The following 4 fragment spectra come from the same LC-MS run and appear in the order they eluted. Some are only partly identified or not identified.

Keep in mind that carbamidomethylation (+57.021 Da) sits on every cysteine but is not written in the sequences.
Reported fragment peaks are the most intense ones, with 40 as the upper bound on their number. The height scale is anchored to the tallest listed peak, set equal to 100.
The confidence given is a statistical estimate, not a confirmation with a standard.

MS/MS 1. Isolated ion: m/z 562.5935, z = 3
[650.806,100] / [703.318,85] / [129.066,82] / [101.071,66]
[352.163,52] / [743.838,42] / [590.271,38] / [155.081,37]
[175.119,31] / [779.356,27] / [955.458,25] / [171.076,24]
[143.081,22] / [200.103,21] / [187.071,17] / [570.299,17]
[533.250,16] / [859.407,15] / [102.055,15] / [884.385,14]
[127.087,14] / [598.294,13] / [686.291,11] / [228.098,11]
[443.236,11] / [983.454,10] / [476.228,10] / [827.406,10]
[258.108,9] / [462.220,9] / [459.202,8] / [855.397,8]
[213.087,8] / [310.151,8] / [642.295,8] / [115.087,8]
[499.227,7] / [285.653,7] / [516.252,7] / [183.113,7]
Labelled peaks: {"101.071": "a(2)", "102.055": "imm E", "115.087": "internal AA-CO", "129.066": "b(2)", "143.081": "internal AA", "171.076": "internal P(+15.99)G", "175.119": "y(1)", "187.071": "internal GE", "200.103": "b(3)", "228.098": "internal P(+15.99)GG", "258.108": "internal AGE", "352.163": "y(7)++", "459.202": "y(4)-NH3", "476.228": "y(4)", "499.227": "internal P(+15.99)GRDG", "533.250": "y(5)", "590.271": "y(6)", "598.294": "internal P(+15.99)GRDGV", "642.295": "y(13)-NH3++", "650.806": "y(13)++", "686.291": "y(7)-NH3", "703.318": "y(7)", "743.838": "y(15)++", "779.356": "y(16)++", "859.407": "y(9)", "884.385": "b(10)", "955.458": "a(11)", "983.454": "b(11)"}
Interpretation: GAAGEP(+15.99)GRDGVP(+15.99)GGP(+15.99)GMR (moderate, 65%); or GAAGEP(+15.99)GRDGVP(+15.99)GGPGM(+15.99)R (very weak, 5%)
Positional isomers that this scan does not fully resolve.

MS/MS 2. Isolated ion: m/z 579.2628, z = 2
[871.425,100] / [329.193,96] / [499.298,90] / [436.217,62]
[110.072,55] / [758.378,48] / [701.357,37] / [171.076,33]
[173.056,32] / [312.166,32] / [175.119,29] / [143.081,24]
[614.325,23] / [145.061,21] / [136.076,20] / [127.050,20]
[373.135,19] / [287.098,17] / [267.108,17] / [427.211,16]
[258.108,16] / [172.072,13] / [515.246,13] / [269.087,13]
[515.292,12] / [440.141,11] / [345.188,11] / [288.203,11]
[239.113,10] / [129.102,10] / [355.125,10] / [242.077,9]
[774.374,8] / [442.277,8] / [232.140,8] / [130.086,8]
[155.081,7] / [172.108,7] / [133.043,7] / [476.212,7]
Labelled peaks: {"143.081": "internal P(+15.99)G-CO", "145.061": "a(2)", "155.081": "internal PG", "171.076": "internal P(+15.99)G", "172.072": "internal GN", "173.056": "b(2)", "175.119": "y(1)", "232.140": "y(2)", "258.108": "internal P(+15.99)GS", "269.087": "b(3)-H2O", "287.098": "b(3)", "312.166": "y(3)-NH3", "329.193": "y(3)", "373.135": "internal P(+15.99)GSD", "427.211": "y(9)-H2O++", "436.217": "y(9)++", "440.141": "b(5)-NH3", "442.277": "y(4)", "499.298": "y(5)", "614.325": "y(6)", "701.357": "y(7)", "758.378": "y(8)", "871.425": "y(9)"}
Interpretation: DGNP(+15.99)GSDGLPGR (moderate, 75%)

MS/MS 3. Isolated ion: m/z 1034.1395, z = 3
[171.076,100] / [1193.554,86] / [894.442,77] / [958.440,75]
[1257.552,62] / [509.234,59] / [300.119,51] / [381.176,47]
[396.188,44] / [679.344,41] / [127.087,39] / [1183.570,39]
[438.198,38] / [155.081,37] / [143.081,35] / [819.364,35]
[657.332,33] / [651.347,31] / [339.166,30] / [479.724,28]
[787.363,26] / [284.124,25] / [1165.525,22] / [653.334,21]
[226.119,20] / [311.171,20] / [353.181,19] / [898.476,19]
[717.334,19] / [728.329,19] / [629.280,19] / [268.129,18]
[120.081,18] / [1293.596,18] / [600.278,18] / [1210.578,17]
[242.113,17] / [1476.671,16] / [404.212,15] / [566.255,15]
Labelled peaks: {"120.081": "imm F", "242.113": "internal P(+15.99)GA", "268.129": "internal P(+15.99)GP", "284.124": "internal PGE", "300.119": "internal GEP(+15.99)", "339.166": "internal PP(+15.99)GA", "381.176": "internal P(+15.99)GPP(+15.99)", "396.188": "internal P(+15.99)GPQ", "438.198": "internal P(+15.99)GPP(+15.99)G", "479.724": "y(10)++", "509.234": "internal P(+15.99)GPP(+15.99)GA", "600.278": "internal P(+15.99)GPQGF", "629.280": "y(13)++", "651.347": "a(8)", "653.334": "y(7)-CH4SO", "679.344": "b(8)", "717.334": "y(7)", "787.363": "y(17)-CH4SO++", "819.364": "y(17)++", "894.442": "y(10)-CH4SO", "958.440": "y(10)", "1193.554": "y(13)-CH4SO", "1257.552": "y(13)", "1476.671": "y(16)-CH4SO"}
Interpretation: GLP(+15.99)GPP(+15.99)GAP(+15.99)GPQGFQGPPGEP(+15.99)GEP(+15.99)GASGPM(+15.99)GPR (very weak, 15%); or GLP(+15.99)GPP(+15.99)GAP(+15.99)GPQGFQGPPGEP(+15.99)GEP(+15.99)GASGP(+15.99)MGPR (very weak, 10%); or GLP(+15.99)GPP(+15.99)GAP(+15.99)GPQGFQGPPGEP(+15.99)GEP(+15.99)GASGPMGP(+15.99)R (very weak, 10%)
Positional isomers that this scan does not fully resolve.

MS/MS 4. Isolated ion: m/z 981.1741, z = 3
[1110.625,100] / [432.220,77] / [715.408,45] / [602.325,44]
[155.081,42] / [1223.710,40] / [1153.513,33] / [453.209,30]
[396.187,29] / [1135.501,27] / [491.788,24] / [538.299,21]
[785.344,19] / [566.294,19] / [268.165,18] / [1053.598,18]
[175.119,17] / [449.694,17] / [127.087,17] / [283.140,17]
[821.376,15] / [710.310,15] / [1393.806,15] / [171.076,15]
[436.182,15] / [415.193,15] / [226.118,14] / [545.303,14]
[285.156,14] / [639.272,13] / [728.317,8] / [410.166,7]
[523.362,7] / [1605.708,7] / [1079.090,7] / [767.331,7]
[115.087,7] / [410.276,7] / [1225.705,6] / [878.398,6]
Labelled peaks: {"127.087": "a(2)", "155.081": "b(2)", "171.076": "internal P(+15.99)G", "175.119": "y(1)", "226.118": "internal PQ", "268.165": "internal PGI", "283.140": "internal GPQ", "396.187": "internal P(+15.99)GPQ", "410.166": "b(5)-H2O", "415.193": "y(4)-NH3", "432.220": "y(4)", "453.209": "internal P(+15.99)GPQG", "491.788": "y(10)++", "545.303": "y(5)", "566.294": "internal P(+15.99)GPQGL", "602.325": "y(6)", "639.272": "b(8)-H2O", "710.310": "b(9)-H2O", "715.408": "y(7)", "728.317": "b(9)", "767.331": "b(10)-H2O", "785.344": "b(10)", "1053.598": "y(11)", "1079.090": "y(23)++", "1110.625": "y(12)", "1135.501": "b(14)-H2O", "1153.513": "b(14)", "1223.710": "y(13)", "1393.806": "y(15)", "1605.708": "b(19)"}
Interpretation: GPSGEAGTAGPP(+15.99)GTP(+15.99)GPQGLLGAPGILGLP(+15.99)GSR (very weak, 35%)

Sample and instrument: The biological source of the sample is Homo sapiens. Recorded for this sample: material: Dupuytren's cord explant tissue; clinical group: Dupuytren's disease. The protease used was trypsin. The mass spectrometer used for acquisition was Q Exactive.